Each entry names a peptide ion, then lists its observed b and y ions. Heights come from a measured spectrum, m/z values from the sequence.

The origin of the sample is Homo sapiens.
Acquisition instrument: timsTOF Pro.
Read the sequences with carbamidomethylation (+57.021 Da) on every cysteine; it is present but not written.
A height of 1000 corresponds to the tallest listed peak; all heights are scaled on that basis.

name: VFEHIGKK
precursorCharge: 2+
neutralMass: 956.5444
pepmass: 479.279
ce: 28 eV
ms2:
  332.229: 811  # y3
  445.313: 771  # y4
  513.246: 473  # b4
  582.372: 838  # y5
  626.330: 284  # b5
  683.351: 365  # b6
  711.415: 1000  # y6
  811.446: 567  # b7
  858.483: 838  # y7

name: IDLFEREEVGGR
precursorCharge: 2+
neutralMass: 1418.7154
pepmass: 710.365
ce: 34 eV
ms2:
  289.162: 515  # y3
  388.230: 864  # y4
  646.315: 1000  # y6
  903.457: 667  # b7
  1032.500: 364  # b8
  1131.568: 591  # b9

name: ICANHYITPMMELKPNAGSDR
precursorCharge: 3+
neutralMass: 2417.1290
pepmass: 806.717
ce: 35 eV
ms2:
  274.122: 478  # b2
  358.670: 1000  # y7 2+
  422.717: 541  # y8 2+
  459.202: 234  # b4
  479.259: 360  # y9 2+
  535.758: 81  # b9 2+
  596.261: 387  # b5
  601.278: 342  # b10 2+
  609.301: 378  # y11 2+
  619.279: 631  # y6
  716.332: 910  # y7
  723.347: 478  # y13 2+
  731.320: 180  # b12 2+
  759.324: 297  # b6
  773.871: 324  # y14 2+
  844.427: 423  # y8
  872.408: 108  # b7
  911.945: 297  # y16 2+
  957.511: 81  # y9
  973.456: 532  # b8
  1086.554: 198  # y10
  1201.549: 324  # b10
  1217.594: 342  # y11
  1332.590: 369  # b11
  1461.632: 171  # b12
  1574.716: 198  # b13
  1659.819: 315  # y15

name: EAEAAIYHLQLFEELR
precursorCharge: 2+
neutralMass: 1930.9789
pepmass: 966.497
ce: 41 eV
ms2:
  288.203: 831  # y2
  417.246: 747  # y3
  472.204: 704  # b5
  546.288: 591  # y4
  585.288: 1000  # b6
  748.351: 451  # b7
  885.410: 282  # b8
  934.499: 648  # y7
  998.494: 535  # b9
  1047.583: 141  # y8
  1126.553: 127  # b10
  1184.642: 774  # y9
  1347.706: 718  # y10
  1460.790: 423  # y11

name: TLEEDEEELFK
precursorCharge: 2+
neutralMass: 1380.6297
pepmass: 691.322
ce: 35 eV
ms2:
  215.139: 584  # b2
  294.181: 280  # y2
  344.182: 272  # b3
  407.265: 184  # y3
  473.224: 440  # b4
  536.308: 184  # y4
  588.251: 336  # b5
  665.350: 352  # y5
  717.294: 336  # b6
  794.393: 560  # y6
  909.420: 496  # y7
  1038.463: 248  # y8
  1167.505: 1000  # y9

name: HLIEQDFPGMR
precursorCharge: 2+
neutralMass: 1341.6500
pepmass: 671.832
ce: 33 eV
ms2:
  251.150: 702  # b2
  363.181: 374  # y3
  364.234: 198  # b3
  460.234: 366  # y4
  493.277: 481  # b4
  607.302: 1000  # y5
  621.336: 214  # b5
  722.329: 328  # y6
  736.362: 153  # b6
  850.388: 473  # y7
  883.431: 344  # b7
  979.430: 366  # y8
  1037.505: 481  # b9
  1092.514: 618  # y9
  1205.598: 382  # y10

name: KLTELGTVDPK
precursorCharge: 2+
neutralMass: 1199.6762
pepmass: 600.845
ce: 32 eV
ms2:
  242.186: 471  # b2
  244.166: 368  # y2
  359.193: 448  # y3
  458.261: 1000  # y4
  559.309: 253  # y5
  585.361: 379  # b5
  616.330: 207  # y6
  642.382: 598  # b6
  729.414: 391  # y7
  957.525: 908  # b9
  959.504: 333  # y9
  1072.589: 264  # y10

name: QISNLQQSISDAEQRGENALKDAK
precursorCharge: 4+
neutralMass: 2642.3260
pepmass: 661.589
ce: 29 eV
ms2:
  333.177: 441  # y3
  443.225: 343  # b4
  556.309: 343  # b5
  574.356: 500  # y5
  615.333: 941  # y11 2+
  645.393: 461  # y6
  679.855: 569  # y12 2+
  684.367: 480  # b6
  715.373: 853  # y13 2+
  759.436: 441  # y7
  772.887: 373  # y14 2+
  812.426: 88  # b7
  816.403: 235  # y15 2+
  872.945: 402  # y16 2+
  899.458: 206  # b8
  916.461: 1000  # y17 2+
  980.490: 794  # y18 2+
  1044.519: 108  # y19 2+

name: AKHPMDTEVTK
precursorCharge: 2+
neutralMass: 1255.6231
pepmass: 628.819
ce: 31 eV
ms2:
  337.198: 797  # b3
  434.251: 328  # b4
  577.319: 656  # y5
  823.387: 141  # y7
  910.409: 281  # b8
  920.439: 1000  # y8
  1009.477: 453  # b9
  1057.498: 859  # y9

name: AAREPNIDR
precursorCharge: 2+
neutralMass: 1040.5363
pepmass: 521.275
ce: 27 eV
ms2:
  299.183: 706  # b3
  428.225: 824  # b4
  614.326: 451  # y5
  639.321: 1000  # b6
  743.368: 216  # y6
  752.405: 765  # b7
  867.432: 529  # b8

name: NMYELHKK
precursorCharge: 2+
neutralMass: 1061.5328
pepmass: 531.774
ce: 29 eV
ms2:
  409.154: 1000  # b3
  412.267: 522  # y3
  525.351: 753  # y4
  654.393: 783  # y5
  788.340: 478  # b6
  817.457: 522  # y6

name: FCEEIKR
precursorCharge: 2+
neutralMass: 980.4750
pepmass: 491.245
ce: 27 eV
ms2:
  416.298: 953  # y3
  437.149: 344  # b3
  545.341: 1000  # y4
  674.383: 922  # y5
  834.414: 312  # y6

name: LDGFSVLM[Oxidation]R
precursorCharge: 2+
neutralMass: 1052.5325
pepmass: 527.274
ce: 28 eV
ms2:
  229.118: 345  # b2
  286.140: 200  # b3
  621.339: 1000  # y5
  768.407: 418  # y6
  825.429: 709  # y7
  940.456: 418  # y8